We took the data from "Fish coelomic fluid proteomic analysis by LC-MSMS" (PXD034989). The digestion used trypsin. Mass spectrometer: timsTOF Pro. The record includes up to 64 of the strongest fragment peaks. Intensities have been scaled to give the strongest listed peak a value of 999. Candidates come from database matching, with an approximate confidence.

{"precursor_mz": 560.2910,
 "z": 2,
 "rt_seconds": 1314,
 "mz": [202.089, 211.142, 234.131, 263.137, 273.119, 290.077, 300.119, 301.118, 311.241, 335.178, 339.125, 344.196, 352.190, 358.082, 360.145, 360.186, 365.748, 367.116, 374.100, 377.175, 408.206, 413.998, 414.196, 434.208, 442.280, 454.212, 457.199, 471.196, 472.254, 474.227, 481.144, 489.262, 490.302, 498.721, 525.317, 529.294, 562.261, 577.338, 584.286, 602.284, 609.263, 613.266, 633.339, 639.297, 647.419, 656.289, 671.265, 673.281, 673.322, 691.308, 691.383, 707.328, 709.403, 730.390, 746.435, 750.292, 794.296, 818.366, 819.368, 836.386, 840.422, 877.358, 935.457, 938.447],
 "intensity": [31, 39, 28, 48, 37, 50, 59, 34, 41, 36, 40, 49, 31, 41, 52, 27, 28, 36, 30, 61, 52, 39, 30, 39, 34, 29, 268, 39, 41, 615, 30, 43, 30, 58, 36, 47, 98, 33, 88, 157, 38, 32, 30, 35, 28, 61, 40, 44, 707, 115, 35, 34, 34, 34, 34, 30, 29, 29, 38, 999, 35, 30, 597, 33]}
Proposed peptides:
  AIVYAQPSDR | very high, 99%
Modifications: none | Formula: C49H78N14O16 | Explained intensity: 65% | Bond coverage: 6 of 9 | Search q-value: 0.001 | Neutral mass: 1118.567 Da | Order not shown by the fragments: A1-I2, S8-R10
Ions assigned:
  263.14 int. VY
  273.12 y(2)-NH3
  300.12 int. PSD
  360.15 y(3)-NH3
  377.18 y(3)
  457.20 y(4)-NH3
  474.23 y(4)
  602.28 y(5)
  656.29 y(6)-NH3
  673.32 y(6)
  818.37 y(7)-H2O
  819.37 y(7)-NH3
  836.39 y(7)
  935.46 y(8)